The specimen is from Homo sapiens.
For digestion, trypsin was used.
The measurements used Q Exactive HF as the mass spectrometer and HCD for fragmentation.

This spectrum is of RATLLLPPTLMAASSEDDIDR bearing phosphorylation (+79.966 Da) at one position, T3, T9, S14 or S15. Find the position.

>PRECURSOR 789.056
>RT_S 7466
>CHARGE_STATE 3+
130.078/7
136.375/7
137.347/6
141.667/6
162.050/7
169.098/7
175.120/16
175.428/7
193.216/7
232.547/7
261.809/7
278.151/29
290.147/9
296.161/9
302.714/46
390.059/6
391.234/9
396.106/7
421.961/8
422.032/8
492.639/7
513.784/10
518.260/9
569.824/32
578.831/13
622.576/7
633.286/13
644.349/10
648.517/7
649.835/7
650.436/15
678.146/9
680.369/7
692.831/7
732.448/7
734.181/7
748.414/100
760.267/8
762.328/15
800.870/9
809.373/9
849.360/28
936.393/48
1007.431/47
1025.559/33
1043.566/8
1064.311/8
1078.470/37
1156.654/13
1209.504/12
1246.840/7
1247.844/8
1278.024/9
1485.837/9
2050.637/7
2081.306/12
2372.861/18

The evidence from b6 at 748.414 and y15++ at 809.373 fits T3 and not T9. Putting the modification on T3 matches b6 at 748.414, y8 at 936.393 and y9 at 1007.431; putting it on S14 does not. Checked against b6 at 748.414, y8 at 936.393 and y9 at 1007.431: T3 fits, no fit for S15. Site assignment: T3 (RAT(+79.97)LLLPPTLMAASSEDDIDR).

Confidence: 0.99
Assignments: 175.12 y1 | 290.15 y2 | 518.26 y4 | 633.29 y5 | 762.33 y6 | 849.36 y7 | 936.39 y8 | 1007.43 y9 | 1078.47 y10 | 1209.50 y11 | 809.37 y15++ | 748.41 b6 | 1043.57 b9 | 1156.65 b10 | 578.83 b10++ | 644.35 b11++ | 800.87 y15-NH3++ | 650.44 b6-H3PO4 | 1025.56 b9-H2O | 569.82 b10-H2O++ | 278.15 PPT-H2O internal | 296.16 PPT internal